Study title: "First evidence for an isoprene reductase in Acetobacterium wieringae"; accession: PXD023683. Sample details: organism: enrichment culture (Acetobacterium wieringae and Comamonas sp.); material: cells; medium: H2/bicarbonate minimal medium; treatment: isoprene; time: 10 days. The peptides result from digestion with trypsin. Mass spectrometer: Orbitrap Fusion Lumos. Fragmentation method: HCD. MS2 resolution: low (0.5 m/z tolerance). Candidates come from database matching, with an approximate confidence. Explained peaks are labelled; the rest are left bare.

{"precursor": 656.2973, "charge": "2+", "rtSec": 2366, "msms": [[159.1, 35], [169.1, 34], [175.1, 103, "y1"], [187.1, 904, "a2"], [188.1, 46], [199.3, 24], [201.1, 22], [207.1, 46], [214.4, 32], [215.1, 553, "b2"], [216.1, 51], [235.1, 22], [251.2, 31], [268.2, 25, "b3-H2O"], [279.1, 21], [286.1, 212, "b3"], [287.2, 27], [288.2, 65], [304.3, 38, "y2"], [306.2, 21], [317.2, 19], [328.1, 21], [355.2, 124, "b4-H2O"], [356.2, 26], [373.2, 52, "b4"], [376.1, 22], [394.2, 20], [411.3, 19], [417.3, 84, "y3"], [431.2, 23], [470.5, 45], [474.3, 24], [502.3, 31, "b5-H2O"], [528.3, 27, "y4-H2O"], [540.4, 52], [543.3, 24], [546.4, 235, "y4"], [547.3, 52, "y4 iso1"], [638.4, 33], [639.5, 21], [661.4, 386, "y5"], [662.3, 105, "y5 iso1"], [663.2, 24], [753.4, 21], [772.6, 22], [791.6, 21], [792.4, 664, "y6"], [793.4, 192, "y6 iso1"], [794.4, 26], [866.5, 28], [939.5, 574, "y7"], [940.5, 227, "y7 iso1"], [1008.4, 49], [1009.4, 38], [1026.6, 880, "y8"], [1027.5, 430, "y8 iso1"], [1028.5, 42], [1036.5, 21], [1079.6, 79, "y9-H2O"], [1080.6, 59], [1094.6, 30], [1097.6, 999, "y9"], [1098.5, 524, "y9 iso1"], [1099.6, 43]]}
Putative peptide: DVASFMDELER, near certain, 99%
PTMs: none
Elemental formula: C55H86N14O21S
Precursor mass error: -0.9 ppm
Share of listed intensity explained: 86%
Backbone bonds with an ion: 9 of 10
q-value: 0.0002
Neutral mass: 1310.580 Da